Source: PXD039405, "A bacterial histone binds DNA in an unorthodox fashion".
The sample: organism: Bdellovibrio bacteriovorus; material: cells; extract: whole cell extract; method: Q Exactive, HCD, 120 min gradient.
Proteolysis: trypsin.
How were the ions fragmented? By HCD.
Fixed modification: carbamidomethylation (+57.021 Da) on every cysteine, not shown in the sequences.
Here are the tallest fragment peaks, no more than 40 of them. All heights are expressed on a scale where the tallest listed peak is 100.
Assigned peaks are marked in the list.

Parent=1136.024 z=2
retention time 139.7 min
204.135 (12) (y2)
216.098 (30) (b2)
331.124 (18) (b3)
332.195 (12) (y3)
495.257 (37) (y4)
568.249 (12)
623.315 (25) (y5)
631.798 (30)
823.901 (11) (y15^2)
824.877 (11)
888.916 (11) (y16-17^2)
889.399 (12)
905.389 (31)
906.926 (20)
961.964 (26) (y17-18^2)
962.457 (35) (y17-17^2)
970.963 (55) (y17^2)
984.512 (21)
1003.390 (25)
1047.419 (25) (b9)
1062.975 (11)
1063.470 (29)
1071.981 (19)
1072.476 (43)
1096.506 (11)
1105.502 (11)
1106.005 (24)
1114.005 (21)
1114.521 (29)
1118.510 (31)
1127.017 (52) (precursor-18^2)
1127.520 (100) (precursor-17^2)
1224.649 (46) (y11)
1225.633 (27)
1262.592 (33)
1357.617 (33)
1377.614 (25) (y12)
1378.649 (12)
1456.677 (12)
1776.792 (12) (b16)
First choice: NTDFFGLVDGLNFAVQYQGK + a calcium ion in place of two protons (+37.947 Da) (site open) (prob. 40%)
Neutral mass: 2270.033 Da